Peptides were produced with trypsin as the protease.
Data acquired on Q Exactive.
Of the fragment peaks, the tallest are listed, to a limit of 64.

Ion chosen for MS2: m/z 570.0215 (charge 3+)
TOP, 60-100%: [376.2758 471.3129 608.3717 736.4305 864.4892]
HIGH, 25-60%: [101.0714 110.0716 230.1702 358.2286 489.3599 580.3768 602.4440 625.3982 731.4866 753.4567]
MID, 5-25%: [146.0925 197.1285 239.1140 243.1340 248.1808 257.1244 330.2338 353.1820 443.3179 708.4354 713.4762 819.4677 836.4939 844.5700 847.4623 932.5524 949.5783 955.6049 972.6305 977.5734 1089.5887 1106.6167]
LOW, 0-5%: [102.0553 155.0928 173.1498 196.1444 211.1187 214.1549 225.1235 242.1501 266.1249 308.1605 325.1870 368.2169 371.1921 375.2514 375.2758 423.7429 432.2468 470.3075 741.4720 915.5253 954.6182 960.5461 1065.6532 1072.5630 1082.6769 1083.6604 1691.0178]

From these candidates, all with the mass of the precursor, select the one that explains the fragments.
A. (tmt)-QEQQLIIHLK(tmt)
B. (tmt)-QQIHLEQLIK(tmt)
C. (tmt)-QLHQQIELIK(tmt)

Option C: (tmt)-QLHQQIELIK(tmt). Counting the matched b and y ions gives 3 for A, 7 for B and 13 for C.

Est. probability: 0.99
Explained peaks:
736.43  b4
608.37  b3
376.28  y1
471.31  b2
864.49  b5
580.38  a3
489.36  y2
731.49  y4
602.44  y3
110.07  H immonium
358.23  b1
101.07  Q immonium
230.17  cleaved tag
844.57  y5
708.44  a4
836.49  a5
847.46  b5-NH3
713.48  y4-H2O
1106.62  b7
443.32  a2
977.57  b6
949.58  a6
1089.59  b7-NH3
243.13  internal-IE
257.12  internal-QQ
330.23  a1
972.63  y6
955.60  y6-NH3
353.18  internal-QIE-H2O
214.15  internal-QI-CO
266.12  internal-HQ
1082.68  y7-H2O
960.55  b6-NH3
102.06  E immonium
371.19  internal-QIE
423.74  b5-H2O^2+
954.62  y6-H2O
225.12  internal-IE-H2O
1083.66  y7-NH3
242.15  internal-QI